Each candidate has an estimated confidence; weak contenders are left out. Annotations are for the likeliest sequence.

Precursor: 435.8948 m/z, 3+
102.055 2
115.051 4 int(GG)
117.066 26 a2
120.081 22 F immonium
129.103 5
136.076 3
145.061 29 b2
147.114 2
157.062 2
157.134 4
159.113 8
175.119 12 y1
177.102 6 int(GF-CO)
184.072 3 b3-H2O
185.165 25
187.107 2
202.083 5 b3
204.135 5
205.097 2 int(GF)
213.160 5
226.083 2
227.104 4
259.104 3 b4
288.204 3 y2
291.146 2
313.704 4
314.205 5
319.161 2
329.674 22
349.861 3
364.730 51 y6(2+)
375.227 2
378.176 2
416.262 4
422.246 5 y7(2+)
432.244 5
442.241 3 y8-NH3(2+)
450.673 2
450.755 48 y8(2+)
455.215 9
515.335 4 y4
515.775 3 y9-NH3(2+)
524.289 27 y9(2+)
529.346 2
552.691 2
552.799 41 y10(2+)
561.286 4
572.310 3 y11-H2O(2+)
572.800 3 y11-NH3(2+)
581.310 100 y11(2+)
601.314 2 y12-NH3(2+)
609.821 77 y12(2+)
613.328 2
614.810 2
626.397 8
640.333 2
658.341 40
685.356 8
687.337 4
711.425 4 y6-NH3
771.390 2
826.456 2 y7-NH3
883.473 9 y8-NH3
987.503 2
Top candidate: SGGGFGDGRINLR
ID confidence: almost certain
Molecular formula: C54H88N20O18; Mass error: +3.1 ppm; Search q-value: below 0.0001; From protein: TonB-dependent receptor plug (Celly_1082, F0REV6); Residues: 153-165; Species: Cellulophaga lytica; Order not shown by the fragments: G8-R9, I10-N11

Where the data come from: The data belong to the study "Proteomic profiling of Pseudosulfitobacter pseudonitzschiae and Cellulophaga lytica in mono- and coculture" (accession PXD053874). Species in the dataset: Cellulophaga lytica and Pseudosulfitobacter pseudonitzschiae. Digest: trypsin. Spectra from Orbitrap Exploris 480, fragmentation method HCD.